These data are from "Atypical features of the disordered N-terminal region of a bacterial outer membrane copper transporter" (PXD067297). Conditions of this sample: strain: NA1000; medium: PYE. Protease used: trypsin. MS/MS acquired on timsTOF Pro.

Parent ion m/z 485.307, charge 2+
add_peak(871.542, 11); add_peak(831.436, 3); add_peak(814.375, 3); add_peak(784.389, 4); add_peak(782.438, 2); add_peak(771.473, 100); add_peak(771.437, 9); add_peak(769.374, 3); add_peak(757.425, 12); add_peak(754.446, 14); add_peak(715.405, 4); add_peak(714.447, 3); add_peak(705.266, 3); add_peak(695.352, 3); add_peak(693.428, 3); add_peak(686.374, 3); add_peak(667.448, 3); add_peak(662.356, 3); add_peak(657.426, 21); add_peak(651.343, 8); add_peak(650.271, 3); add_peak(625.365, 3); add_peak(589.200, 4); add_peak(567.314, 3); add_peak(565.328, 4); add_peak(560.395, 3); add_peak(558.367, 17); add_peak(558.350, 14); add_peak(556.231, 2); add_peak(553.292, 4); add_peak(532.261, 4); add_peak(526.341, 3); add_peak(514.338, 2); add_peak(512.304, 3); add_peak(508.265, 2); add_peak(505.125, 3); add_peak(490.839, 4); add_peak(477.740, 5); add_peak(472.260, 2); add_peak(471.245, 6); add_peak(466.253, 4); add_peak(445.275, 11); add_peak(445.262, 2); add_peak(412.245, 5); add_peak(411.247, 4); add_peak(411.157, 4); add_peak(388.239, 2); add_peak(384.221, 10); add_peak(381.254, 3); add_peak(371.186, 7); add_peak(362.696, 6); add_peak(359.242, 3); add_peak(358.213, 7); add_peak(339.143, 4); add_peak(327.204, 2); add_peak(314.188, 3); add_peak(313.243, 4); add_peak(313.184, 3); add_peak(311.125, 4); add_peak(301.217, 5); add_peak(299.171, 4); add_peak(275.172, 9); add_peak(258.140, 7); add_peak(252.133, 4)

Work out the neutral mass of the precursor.
968.599 Da, from (m/z − 1.00728) × 2.

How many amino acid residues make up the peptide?
It has 9 residues.

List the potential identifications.
VVNVLGIQK, probability 0.99

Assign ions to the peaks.
y2 (275.172), y4 (445.275), y5 (558.367), y6 (657.426), y7 (771.473), b3 (313.184), y2-NH3 (258.140), y7-NH3 (754.446), b6-NH3 (565.328), internal GIQ (299.171), internal NVL (327.204), internal NVLG (384.221)

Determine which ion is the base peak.
That's y7 at m/z 771.473, in other words the last 7 residues (NVLGIQK), charge 1+.

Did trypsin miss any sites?
No missed sites.